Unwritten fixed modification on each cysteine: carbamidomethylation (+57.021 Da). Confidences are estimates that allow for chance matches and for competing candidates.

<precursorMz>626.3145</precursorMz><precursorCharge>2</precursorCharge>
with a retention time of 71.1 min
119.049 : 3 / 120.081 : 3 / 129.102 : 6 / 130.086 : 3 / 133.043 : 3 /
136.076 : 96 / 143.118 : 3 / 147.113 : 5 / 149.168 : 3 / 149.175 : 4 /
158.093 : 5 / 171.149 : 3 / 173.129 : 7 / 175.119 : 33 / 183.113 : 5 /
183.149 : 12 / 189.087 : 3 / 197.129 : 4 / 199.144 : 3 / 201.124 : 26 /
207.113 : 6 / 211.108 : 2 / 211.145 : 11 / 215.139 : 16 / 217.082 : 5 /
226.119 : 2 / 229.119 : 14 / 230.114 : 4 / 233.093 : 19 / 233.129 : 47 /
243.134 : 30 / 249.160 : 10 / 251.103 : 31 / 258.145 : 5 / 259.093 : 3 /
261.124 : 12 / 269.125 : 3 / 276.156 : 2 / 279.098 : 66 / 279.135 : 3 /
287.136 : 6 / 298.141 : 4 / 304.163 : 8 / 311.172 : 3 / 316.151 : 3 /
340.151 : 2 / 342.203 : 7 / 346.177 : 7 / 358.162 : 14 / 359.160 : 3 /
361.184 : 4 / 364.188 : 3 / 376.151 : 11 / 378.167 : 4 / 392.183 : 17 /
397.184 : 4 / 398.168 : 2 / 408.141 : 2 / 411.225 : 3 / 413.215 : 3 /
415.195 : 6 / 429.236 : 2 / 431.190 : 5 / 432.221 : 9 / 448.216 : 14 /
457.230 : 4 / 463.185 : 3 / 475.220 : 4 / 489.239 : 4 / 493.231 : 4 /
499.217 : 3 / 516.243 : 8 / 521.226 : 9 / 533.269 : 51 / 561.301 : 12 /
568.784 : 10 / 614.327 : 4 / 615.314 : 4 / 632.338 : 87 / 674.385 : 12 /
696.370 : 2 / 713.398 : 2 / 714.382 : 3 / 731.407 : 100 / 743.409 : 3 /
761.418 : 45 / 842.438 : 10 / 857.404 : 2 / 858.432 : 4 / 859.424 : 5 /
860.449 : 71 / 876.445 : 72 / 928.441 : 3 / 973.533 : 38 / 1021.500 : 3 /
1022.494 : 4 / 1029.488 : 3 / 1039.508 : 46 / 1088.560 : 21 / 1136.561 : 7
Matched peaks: 175.119 -> y1 +R | 304.163 -> y2 +E | 432.221 -> y3 +Q | 533.269 -> y4 +T | 632.338 -> y5 +V | 731.407 -> y6 +V | 860.449 -> y7 +E | 973.533 -> y8 +L | 1088.560 -> y9 +D | 279.098 -> b2 +YD | 392.183 -> b3 +L | 521.226 -> b4 +E | 158.093 -> y1-NH3 | 287.136 -> y2-NH3 | 415.195 -> y3-NH3 | 516.243 -> y4-NH3 | 614.327 -> y5-H2O | 615.314 -> y5-NH3 | 713.398 -> y6-H2O | 714.382 -> y6-NH3 | 842.438 -> y7-H2O | 251.103 -> a2 | 364.188 -> a3 | 493.231 -> a4 | 171.149 -> int VV-CO | 173.129 -> int VT-CO | 183.113 -> int VT-H2O | 199.144 -> int VV | 201.124 -> int VT | 215.139 -> int LE-CO | 229.119 -> int DL | 230.114 -> int TQ | 243.134 -> int LE | 340.151 -> int DLE-H2O | 342.203 -> int LEV | 358.162 -> int DLE | 359.160 -> int TQE | 429.236 -> int EVVT | 457.230 -> int DLEV | 136.076 -> Imm-Y
Best candidate: YDLEVVTQER
Confidence: more likely than not, 70%
Other contenders: YDIEVVTQER, less likely, 25%
The sequence fits with Ile and with Leu.

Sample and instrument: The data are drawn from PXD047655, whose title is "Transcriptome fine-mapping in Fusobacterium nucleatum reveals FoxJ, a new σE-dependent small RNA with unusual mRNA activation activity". Derived from Fusobacterium nucleatum subsp. nucleatum ATCC 23726. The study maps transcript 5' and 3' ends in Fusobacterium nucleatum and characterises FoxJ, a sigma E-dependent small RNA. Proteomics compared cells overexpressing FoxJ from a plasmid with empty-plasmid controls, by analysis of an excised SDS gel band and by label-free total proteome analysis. Digestion enzyme: trypsin. The measurements used Orbitrap Fusion as the mass spectrometer and HCD for fragmentation.